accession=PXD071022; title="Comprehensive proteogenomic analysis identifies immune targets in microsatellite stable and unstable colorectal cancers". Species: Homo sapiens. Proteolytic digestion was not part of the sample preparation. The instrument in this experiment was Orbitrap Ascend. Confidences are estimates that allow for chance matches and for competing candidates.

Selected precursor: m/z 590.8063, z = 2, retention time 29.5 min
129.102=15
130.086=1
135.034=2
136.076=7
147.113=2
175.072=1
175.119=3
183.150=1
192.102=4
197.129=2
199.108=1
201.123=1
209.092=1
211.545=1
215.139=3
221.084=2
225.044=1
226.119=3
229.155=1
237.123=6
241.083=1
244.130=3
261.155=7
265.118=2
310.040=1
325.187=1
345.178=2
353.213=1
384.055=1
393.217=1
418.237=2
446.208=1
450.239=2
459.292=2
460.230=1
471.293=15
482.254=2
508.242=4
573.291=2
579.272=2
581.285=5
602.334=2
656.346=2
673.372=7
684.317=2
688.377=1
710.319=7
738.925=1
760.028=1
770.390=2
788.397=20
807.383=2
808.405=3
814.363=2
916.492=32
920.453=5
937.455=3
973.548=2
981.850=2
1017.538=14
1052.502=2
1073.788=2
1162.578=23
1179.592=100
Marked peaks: y1-H2O at 129.102 | y1-NH3 at 130.086 | imm Y at 136.076 | y1 at 147.113 | a2 at 237.123 | y2-NH3 at 244.130 | y2 at 261.155 | b2 at 265.118 | PIN internal at 325.187 | TKD internal at 345.178 | b3 at 393.217 | KDAM internal at 446.208 | y8-NH3++ at 450.239 | y4 at 471.293 | b4 at 508.242 | b5 at 579.272 | y5 at 602.334 | y6-NH3 at 656.346 | y6 at 673.372 | b6 at 710.319 | y7-H2O at 770.390 | y7 at 788.397 | y8 at 916.492 | b8 at 920.453 | y9 at 1017.538
Potential peptides:
1) YTKDAMPINK (99%)
Modifications: none
Chemical formula: C52H85N13O16S
Mass error: +1.9 ppm
Matched intensity: 46%
Measured neutral mass: 1179.598 Da